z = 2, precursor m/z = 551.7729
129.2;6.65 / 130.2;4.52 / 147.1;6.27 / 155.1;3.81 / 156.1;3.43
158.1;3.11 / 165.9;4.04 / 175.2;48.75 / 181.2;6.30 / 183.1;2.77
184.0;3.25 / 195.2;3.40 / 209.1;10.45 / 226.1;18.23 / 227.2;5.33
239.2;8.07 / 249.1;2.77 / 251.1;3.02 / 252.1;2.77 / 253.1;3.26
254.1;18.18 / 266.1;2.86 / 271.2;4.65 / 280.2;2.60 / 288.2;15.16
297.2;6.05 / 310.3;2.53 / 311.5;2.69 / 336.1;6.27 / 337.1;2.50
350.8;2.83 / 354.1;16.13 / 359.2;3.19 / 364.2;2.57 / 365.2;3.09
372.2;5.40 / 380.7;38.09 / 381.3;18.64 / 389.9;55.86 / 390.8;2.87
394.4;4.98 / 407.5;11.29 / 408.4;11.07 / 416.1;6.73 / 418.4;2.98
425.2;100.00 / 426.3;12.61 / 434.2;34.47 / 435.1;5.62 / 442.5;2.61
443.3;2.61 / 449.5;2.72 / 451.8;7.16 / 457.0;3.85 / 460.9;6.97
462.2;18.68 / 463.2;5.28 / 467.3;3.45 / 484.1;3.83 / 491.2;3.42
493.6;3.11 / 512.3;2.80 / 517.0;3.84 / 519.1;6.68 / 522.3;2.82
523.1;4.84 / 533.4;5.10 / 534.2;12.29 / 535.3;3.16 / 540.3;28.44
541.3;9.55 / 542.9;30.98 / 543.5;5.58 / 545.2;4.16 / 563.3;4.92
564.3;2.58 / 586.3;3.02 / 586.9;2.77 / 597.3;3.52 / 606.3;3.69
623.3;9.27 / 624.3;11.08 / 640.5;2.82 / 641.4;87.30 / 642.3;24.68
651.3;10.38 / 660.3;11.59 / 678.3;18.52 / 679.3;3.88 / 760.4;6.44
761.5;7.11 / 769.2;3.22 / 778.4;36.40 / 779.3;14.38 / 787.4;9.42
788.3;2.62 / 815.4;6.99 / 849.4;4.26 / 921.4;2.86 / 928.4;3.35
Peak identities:
155.1 → a2
158.1 → y1-NH3
175.2 → y1
183.1 → b2
226.1 → a3
254.1 → b3
271.2 → y2-NH3
288.2 → y2
297.2 → a4
389.9 → y6++
425.2 → y3
426.3 → y3 13C
462.2 → b5
463.2 → b5 13C
522.3 → y4-H2O
540.3 → y4
541.3 → y4 13C
542.9 → precursor-H2O++
563.3 → b6
623.3 → y5-H2O
624.3 → y5-NH3
641.4 → y5
642.3 → y5 13C
660.3 → b7-H2O
678.3 → b7
679.3 → b7 13C
760.4 → y6-H2O
778.4 → y6
779.3 → y6 13C
787.4 → a8
815.4 → b8
849.4 → y7
928.4 → b9
Proposed peptide: (-nh3)-QAAAHTDHLR, 0.99
Modified residues: ammonia loss on the N-terminus | Precursor mass error: -0.3 ppm | Cleavages seen: 8 of 9 | Protein's organism: Mus musculus | Order not shown by the fragments: Q1-A2

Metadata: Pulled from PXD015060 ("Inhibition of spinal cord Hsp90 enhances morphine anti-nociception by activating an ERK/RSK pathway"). This one is from Mus musculus. Recorded for this sample: material: spinal cord lysate; extract: SDS-PAGE gel slice, in-gel trypsin digest. Tandem mass spectra were obtained on Orbitrap Fusion Lumos. Fragment tolerance: 0.5 m/z.